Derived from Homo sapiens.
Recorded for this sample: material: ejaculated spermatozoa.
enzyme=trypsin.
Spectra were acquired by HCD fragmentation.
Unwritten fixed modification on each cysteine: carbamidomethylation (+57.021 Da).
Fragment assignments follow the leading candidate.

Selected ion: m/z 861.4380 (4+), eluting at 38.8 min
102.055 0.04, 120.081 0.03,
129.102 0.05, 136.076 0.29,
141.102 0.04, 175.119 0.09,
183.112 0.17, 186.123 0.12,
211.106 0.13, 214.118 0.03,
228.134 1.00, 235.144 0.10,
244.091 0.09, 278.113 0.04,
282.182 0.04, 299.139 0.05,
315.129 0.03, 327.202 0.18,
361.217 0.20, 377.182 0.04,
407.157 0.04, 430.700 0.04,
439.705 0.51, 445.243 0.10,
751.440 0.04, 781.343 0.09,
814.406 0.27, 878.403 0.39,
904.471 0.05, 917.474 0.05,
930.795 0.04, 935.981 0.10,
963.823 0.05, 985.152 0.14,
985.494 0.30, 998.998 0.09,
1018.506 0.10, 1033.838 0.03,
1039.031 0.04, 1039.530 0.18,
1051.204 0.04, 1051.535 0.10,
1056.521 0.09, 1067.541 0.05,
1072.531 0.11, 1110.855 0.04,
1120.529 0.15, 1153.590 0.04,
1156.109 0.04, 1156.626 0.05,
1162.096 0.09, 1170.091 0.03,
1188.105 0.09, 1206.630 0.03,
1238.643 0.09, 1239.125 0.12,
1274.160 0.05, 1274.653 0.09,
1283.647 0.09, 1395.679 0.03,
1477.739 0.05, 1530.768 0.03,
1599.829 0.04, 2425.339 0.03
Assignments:
Imm-E	102.055
Imm-Y	136.076
y1	175.119
int(GK)	186.123
b2-NH3	211.106
int(NV)	214.118
b2	228.134
int(NE)	244.091
int(YN)	278.113
int(NEA)	315.129
b3	327.202
y3	361.217
int(NVY)	377.182
int(YNE)	407.157
y8-H2O(2+)	430.700
y8(2+)	439.705
y7	781.343
y8-CH4SO	814.406
y8	878.403
b16-H2O(2+)	904.471
y26(3+)	930.795
y17(2+)	935.981
y27(3+)	985.152
y27(3+)+i	985.494
y28(3+)	1039.530
y10-CH4SO	1056.521
y29(3+)	1072.531
y10	1120.529
b21-NH3(2+)	1153.590
b21(2+)	1162.096
y22(2+)	1188.105
y23(2+)	1238.643
y24(2+)	1274.160
b23-NH3(2+)	1274.653
y15-H2O	1599.829
Hits:
1. INVYYNEATGGKYVPRAVLVDLEPGTM(ox)DSVR (0.90)
Mods: oxidation on M27 | Protein: Tubulin beta-4B chain (TUBB4B, P68371) | Observed mass: 3441.723 Da